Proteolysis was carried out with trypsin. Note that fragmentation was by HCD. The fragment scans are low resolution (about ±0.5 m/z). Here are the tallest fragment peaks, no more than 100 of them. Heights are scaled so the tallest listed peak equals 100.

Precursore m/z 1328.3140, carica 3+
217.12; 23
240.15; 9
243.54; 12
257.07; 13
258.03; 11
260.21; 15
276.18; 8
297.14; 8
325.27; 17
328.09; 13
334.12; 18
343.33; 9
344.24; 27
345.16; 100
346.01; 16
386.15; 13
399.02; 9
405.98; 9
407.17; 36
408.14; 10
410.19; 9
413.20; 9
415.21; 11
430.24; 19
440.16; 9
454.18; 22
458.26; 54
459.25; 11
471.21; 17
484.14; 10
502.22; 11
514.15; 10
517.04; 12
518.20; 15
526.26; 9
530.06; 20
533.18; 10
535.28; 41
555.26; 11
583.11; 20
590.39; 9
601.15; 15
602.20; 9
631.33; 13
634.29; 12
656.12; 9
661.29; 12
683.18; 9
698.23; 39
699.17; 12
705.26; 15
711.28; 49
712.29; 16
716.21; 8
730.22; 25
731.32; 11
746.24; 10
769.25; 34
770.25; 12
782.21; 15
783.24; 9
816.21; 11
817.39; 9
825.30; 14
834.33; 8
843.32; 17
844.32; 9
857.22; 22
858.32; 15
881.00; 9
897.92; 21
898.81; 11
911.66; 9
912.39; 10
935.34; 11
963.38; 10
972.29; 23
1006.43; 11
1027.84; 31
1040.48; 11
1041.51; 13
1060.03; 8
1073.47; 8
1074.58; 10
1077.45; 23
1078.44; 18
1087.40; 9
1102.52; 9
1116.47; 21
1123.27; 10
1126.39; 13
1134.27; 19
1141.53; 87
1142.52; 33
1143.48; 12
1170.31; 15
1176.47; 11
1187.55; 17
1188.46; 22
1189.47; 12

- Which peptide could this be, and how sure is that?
  SEQLPGVAEEFLETDAPVFWAQQGLVNEEAYQM[Oxidation]LK
Confidence: almost certain

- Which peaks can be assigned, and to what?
  217.12 = b2, 260.21 = y2, 328.09 = b3-NH3, 345.16 = b3, 407.17 = y3, 408.14 = y3 iso1, 430.24 = a4, 458.26 = b4, 459.25 = b4 iso1, 535.28 = y4, 555.26 = b5, 698.23 = y5, 699.17 = y5 iso1, 711.28 = b7, 712.29 = b7 iso1, 769.25 = y6, 770.25 = y6 iso1, 1040.48 = b10, 1134.27 = y19++, 1141.53 = y9, 1142.52 = y9 iso1, 1187.55 = b11

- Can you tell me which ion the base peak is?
  m/z 345.16 represents b3, namely the first 3 residues (SEQ), charge 1+.